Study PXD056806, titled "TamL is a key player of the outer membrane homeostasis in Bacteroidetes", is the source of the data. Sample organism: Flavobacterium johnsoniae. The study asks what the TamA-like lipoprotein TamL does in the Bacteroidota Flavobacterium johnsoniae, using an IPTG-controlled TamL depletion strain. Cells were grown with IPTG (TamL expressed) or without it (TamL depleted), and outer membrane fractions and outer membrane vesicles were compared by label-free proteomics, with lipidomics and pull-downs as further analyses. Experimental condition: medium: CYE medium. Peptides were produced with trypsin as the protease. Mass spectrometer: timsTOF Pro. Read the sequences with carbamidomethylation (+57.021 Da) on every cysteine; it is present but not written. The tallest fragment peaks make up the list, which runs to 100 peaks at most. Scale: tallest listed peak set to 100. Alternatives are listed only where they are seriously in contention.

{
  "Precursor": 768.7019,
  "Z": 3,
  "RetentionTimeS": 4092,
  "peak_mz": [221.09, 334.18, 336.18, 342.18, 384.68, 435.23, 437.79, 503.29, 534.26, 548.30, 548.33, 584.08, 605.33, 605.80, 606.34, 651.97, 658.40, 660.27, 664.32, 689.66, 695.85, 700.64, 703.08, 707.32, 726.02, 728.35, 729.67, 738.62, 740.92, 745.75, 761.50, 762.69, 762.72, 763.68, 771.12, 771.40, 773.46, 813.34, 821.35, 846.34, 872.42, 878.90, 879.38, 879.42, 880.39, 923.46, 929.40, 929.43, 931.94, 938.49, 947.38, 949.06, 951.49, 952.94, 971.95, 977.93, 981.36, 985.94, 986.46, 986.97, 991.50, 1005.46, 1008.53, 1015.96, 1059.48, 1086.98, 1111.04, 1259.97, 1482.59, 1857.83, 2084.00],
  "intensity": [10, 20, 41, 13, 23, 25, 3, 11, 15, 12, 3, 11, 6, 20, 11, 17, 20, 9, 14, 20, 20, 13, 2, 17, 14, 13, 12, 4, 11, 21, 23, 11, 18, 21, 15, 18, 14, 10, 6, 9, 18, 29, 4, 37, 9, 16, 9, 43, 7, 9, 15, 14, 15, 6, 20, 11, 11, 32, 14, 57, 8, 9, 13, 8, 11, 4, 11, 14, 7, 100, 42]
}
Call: GYLLTGDEQFVDRFNDSEAK
How sure: 0.90
Formula: C101H150N26O36
Calculated monoisotopic mass: 2303.0706 Da
Error: +5.8 ppm
Matched intensity: 28%
Source protein: histidine kinase (SAMN05444388_104230, A0A1M5MNF0)
Location: 67-86
Observed mass: 2303.084 Da
Order not shown by the fragments: G1-Y2, D7-E8, F10-K20
Fragment matches: 221.09 (b2), 334.18 (b3), 548.30 (b5), 605.33 (b6), 664.32 (y11++), 728.35 (y12++), 762.69 (parent-H2O+++), 878.90 (y15++), 929.43 (y16++), 985.94 (y17++), 1857.83 (y16), 2084.00 (y18)